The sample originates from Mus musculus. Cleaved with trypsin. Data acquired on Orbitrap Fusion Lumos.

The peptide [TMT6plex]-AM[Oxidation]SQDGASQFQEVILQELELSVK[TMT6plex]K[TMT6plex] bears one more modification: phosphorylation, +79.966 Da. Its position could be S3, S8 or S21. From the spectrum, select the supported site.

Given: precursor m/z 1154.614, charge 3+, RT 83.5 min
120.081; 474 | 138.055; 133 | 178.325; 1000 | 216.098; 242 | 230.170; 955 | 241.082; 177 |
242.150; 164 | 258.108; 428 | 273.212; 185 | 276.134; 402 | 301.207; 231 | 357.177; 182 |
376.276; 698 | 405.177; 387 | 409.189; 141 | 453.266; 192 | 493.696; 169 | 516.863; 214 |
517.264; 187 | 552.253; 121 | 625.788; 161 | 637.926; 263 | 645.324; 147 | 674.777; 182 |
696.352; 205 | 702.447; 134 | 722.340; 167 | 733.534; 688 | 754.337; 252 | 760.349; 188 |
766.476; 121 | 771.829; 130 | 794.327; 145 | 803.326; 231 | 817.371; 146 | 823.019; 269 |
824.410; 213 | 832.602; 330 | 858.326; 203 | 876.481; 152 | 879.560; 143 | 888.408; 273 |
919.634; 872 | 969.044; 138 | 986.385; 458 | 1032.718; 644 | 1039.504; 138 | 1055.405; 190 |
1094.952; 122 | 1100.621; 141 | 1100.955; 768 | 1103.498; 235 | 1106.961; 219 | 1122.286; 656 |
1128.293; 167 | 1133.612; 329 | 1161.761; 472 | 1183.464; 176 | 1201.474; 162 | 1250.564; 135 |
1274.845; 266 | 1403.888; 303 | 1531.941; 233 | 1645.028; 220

S3 accounts for b5 at 858.326 and b7 at 986.385, which S8 cannot do. With the modification on S3 there is a fit to y4 at 919.634, y5 at 1032.718 and y6 at 1161.761; with it on S21 there is not. S3 carries the modification: [TMT6plex]-AM[Oxidation]S[Phospho]QDGASQFQEVILQELELSVK[TMT6plex]K[TMT6plex].

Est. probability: 99%
Identified fragments: 230.170 whole tag, 919.634 y4, 376.276 y1, 733.534 y2, 1032.718 y5, 120.081 imm. F, 1161.761 y6, 986.385 b7, 258.108 internal-QE, 276.134 internal-QF, 405.177 internal-FQE, 832.602 y3, 1403.888 y8, 888.408 b7-H3PO4, 823.019 y10 2+, 1274.845 y7, 637.926 y7 2+, 216.098 internal-SQ, 1103.498 b9-H3PO4, 1531.941 y9, 301.207 b1, 1645.028 y10, 516.863 y5 2+, 858.326 b5, 1055.405 b8-H2O, 760.349 b5-H3PO4, 517.264 b3-H3PO4, 273.212 a1, 357.177 internal-QEV, 1183.464 b9-H2O, 242.150 internal-LQ, 1201.474 b9, 645.324 b4-H3PO4, 817.371 b6-H3PO4, 794.327 b5-CH4SO, 879.560 y11 2+, 1250.564 b10-H3PO4, 702.447 y8 2+, 766.476 y9 2+